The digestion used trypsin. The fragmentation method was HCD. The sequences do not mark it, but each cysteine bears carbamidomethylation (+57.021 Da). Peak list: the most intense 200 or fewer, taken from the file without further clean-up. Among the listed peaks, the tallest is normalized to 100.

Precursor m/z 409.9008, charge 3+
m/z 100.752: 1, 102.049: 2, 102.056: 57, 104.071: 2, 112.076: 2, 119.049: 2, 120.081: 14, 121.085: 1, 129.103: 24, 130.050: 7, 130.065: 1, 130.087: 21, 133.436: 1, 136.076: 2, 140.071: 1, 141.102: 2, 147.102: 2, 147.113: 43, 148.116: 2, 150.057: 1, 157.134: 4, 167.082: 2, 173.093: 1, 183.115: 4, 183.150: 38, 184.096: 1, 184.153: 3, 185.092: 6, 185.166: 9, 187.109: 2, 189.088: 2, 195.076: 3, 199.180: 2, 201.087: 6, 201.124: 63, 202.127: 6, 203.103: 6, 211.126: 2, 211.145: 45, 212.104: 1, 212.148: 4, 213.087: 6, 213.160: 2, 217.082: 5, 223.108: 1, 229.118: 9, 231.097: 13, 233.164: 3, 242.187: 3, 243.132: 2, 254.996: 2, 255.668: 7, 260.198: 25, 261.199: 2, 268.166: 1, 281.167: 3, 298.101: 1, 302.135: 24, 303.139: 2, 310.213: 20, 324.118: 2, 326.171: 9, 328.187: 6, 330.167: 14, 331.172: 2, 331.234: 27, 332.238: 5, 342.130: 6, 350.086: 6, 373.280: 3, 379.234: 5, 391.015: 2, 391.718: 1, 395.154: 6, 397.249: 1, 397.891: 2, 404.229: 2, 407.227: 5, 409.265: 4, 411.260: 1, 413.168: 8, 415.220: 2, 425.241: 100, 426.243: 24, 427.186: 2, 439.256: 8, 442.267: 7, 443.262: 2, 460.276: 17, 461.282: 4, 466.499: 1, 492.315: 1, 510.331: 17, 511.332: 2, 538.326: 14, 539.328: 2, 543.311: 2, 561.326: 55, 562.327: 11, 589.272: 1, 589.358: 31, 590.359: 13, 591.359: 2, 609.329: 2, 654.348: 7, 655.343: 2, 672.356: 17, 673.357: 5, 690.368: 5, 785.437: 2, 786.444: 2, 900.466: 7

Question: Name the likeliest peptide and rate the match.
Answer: PLVDIETEALK
Confidence in the match: 0.99

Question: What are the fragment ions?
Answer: 147.113 y1, 260.198 y2, 331.234 y3, 460.276 y4, 561.326 y5, 281.167 y5++, 690.368 y6, 211.145 b2, 310.213 b3, 425.241 b4, 538.326 b5, 129.103 y1-H2O, 130.087 y1-NH3, 242.187 y2-H2O, 442.267 y4-H2O, 543.311 y5-H2O, 672.356 y6-H2O, 785.437 y7-H2O, 900.466 y8-H2O, 407.227 b4-H2O, 183.150 a2, 397.249 a4, 510.331 a5, 404.229 precursor-NH3+++, 173.093 internal EA-CO, 185.166 internal LV-CO, 201.087 internal EA, 201.124 internal DI-CO, 203.103 internal ET-CO, 213.087 internal ET-H2O, 213.160 internal LV, 229.118 internal DI, 231.097 internal ET, 302.135 internal TEA, 328.187 internal LVD, 415.220 internal TEAL, 102.056 E immonium, 148.116 y1 isotope, 184.153 a2 isotope, 202.127 internal DI-CO isotope, 212.148 b2 isotope, 261.199 y2 isotope, 303.139 internal TEA isotope, 332.238 y3 isotope, 426.243 b4 isotope, 461.282 y4 isotope, 511.332 a5 isotope, 539.328 b5 isotope, 562.327 y5 isotope, 673.357 y6-H2O isotope, 786.444 y7-H2O isotope

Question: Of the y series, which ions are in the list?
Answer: y1, y2, y3, y4, y5 and y6.